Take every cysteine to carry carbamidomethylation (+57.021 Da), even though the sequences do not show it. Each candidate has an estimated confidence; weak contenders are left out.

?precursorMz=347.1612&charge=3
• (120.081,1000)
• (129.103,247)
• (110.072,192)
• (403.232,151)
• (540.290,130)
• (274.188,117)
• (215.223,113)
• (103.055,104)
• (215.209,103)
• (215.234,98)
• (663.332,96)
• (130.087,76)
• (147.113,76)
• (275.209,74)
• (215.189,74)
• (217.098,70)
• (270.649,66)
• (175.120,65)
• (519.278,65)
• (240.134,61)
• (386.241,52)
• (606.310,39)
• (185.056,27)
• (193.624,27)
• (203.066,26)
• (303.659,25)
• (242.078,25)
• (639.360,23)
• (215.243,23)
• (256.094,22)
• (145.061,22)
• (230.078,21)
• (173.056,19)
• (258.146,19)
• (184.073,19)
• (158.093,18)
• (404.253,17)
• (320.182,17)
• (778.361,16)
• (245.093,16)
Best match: FNDGSDEKK
Est. probability: 0.99
Calculated mass: 1038.4618 Da
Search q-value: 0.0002
Organism: Homo sapiens
Peak labels: 147.113 y1, 275.209 y2, 404.253 y3, 519.278 y4, 606.310 y5, 303.659 y5(2+), 663.332 y6, 778.361 y7, 129.103 y1-H2O, 130.087 y1-NH3, 386.241 y3-H2O, 193.624 y3-H2O(2+), 245.093 b2-NH3, 145.061 int GS, 173.056 int DG, 185.056 int SD-H2O, 203.066 int SD, 230.078 int ND, 240.134 int EK-H2O, 258.146 int EK, 120.081 F immonium

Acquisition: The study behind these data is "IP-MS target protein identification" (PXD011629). Experimental condition: material: SDS-PAGE gel band of immunoprecipitate; treatment: immunoprecipitation with monoclonal antibody; extract: antibody pull-down, in-gel digest. The digestion used trypsin. Fragmentation by HCD.